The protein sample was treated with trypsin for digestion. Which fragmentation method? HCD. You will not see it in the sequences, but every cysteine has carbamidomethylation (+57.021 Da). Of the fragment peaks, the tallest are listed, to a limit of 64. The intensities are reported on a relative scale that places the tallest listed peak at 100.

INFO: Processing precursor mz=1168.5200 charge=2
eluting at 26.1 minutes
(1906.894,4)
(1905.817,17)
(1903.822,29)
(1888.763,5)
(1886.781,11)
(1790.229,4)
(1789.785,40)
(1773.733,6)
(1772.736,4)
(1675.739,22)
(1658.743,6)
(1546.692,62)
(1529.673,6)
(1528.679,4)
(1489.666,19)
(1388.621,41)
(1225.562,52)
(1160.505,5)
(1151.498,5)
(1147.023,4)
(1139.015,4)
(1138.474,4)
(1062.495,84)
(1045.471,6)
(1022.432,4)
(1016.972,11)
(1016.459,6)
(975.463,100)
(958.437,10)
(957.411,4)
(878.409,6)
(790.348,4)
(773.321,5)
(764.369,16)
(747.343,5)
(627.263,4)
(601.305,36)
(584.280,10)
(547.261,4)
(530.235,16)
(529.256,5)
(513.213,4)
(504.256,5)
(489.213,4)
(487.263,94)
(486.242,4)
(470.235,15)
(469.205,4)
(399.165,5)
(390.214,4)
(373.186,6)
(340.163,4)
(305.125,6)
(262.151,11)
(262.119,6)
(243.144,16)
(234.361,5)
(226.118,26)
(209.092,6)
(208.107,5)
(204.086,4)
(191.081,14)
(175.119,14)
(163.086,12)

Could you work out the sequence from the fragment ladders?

With a charge of 2+, the precursor at m/z 1168.5200 amounts to 2335.025 Da as a neutral molecule.

Take water plus a proton (19.018) as the start and read the y series from the C-terminus:
y1 175.119: +156.101 = R
y2 262.151: +87.032 = S
y3 390.214: +128.063 = Q
y4 487.263: +97.049 = P
y5 601.305: +114.042 = N
y6 764.369: +163.064 = Y
y7 878.409: +114.040 = N
y8 975.463: +97.054 = P
y9 1062.495: +87.032 = S
y10 1225.562: +163.067 = Y
y11 1388.621: +163.059 = Y
y12 1489.666: +101.045 = T
y13 1546.692: +57.026 = G
y14 1675.739: +129.047 = E
y15 1789.785: +114.046 = N
y16 1903.822: +114.037 = N
What remains between the final y ion and the whole peptide (MH+)? 432.21 = unidentified residues

b ladder, starting at 1.007 for a proton, read from the N-terminus:
b1 191.081: +190.074 = F with the terminal +43.01
b2 305.125: +114.044 = N
b4 547.261: +242.136 = perhaps E + L/I, or K + N (order unknown)
b6 790.348: +243.087 = perhaps D + Q, or E + N, or G + W (order unknown)

Between the cleavages of b 305.125 and y 1903.822, by the precursor mass: 128.09 = K

The spectrum matches [Carbamyl]-FNKNNEGTYYSPNYNPQSR, whose calculated mass is 2335.025 Da.

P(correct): 99%
Explained peaks: 175.119 [y1] | 262.151 [y2] | 390.214 [y3] | 487.263 [y4] | 601.305 [y5] | 764.369 [y6] | 878.409 [y7] | 975.463 [y8] | 1062.495 [y9] | 1225.562 [y10] | 1388.621 [y11] | 1489.666 [y12] | 1546.692 [y13] | 1675.739 [y14] | 1789.785 [y15] | 1903.822 [y16] | 1016.459 [y17++] | 191.081 [b1] | 305.125 [b2] | 547.261 [b4] | 790.348 [b6] | 373.186 [y3-NH3] | 470.235 [y4-NH3] | 584.280 [y5-NH3] | 747.343 [y6-NH3] | 958.437 [y8-NH3] | 1045.471 [y9-NH3] | 1528.679 [y13-H2O] | 1529.673 [y13-NH3] | 1772.736 [y15-NH3] | 1886.781 [y16-NH3] | 529.256 [b4-H2O] | 530.235 [b4-NH3] | 773.321 [b6-NH3] | 163.086 [a1] | 226.118 [internal PQ] | 243.144 [internal NK] | 340.163 [internal NPQ] | 1773.733 [y15-NH3 isotope]